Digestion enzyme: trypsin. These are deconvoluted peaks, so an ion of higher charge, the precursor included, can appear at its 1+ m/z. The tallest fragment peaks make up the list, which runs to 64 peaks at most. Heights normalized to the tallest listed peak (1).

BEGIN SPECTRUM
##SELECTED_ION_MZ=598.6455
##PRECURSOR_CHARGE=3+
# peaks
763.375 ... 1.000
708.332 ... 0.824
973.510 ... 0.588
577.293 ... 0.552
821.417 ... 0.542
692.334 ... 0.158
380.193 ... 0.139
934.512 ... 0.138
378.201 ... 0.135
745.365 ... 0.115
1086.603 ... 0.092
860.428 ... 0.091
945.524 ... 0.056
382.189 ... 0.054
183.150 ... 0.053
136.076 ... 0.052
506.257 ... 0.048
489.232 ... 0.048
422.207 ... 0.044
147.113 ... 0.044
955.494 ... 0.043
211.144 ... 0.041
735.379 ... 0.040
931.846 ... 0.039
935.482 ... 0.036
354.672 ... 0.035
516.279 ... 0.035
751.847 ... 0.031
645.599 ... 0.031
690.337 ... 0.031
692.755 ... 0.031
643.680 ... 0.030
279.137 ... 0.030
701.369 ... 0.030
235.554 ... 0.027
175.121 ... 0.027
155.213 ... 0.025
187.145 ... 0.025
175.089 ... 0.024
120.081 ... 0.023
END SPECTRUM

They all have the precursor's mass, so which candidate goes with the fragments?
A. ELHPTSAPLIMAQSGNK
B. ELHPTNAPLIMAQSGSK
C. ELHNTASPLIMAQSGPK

The peptide is ELHPTNAPLIMAQSGSK (B).

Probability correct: 99%
Peak identities: 147.113 -> y1+ | 183.150 -> internal-PL-CO | 211.144 -> internal-PL | 354.672 -> y7++ | 378.201 -> y4+ | 380.193 -> b3+ | 382.189 -> b7++ | 422.207 -> b8-NH3++ | 489.232 -> y5-NH3+ | 506.257 -> y5+ | 516.279 -> y10++ | 577.293 -> y6+ | 692.334 -> b6+ | 708.332 -> y7+ | 735.379 -> a7+ | 745.365 -> b7-H2O+ | 763.375 -> b7+ | 821.417 -> y8+ | 860.428 -> b8+ | 934.512 -> y9+ | 955.494 -> b9-H2O+ | 973.510 -> b9+ | 1086.603 -> b10+